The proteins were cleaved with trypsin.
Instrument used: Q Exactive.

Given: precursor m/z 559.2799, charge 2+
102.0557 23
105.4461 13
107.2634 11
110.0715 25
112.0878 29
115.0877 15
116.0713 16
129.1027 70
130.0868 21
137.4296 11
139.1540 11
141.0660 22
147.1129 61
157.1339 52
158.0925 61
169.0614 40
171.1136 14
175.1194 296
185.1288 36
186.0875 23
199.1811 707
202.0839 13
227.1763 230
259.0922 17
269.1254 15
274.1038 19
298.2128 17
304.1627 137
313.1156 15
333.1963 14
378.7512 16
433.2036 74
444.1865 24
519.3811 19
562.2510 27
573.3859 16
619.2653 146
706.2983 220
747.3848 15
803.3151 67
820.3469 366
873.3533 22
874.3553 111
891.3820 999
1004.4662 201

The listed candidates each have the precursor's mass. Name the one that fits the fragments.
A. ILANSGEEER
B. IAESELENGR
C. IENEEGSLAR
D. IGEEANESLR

Candidate A. Matches among the b and y ions: 11 for A, 3 for B, 2 for C and 3 for D.

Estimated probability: 0.99
Peak labels:
891.3820 → y8
199.1811 → a2
820.3469 → y7
175.1194 → y1
227.1763 → b2
706.2983 → y6
1004.4662 → y9
619.2653 → y5
304.1627 → y2
874.3553 → y8-NH3
433.2036 → y3
803.3151 → y7-NH3
158.0925 → y1-NH3
157.1339 → internal LA-CO
185.1288 → internal LA
112.0878 → Imm-R-NH3
562.2510 → y4
102.0557 → Imm-E
186.0875 → internal AN
274.1038 → internal SGE
298.2128 → b3
259.0922 → internal EE
202.0839 → internal NS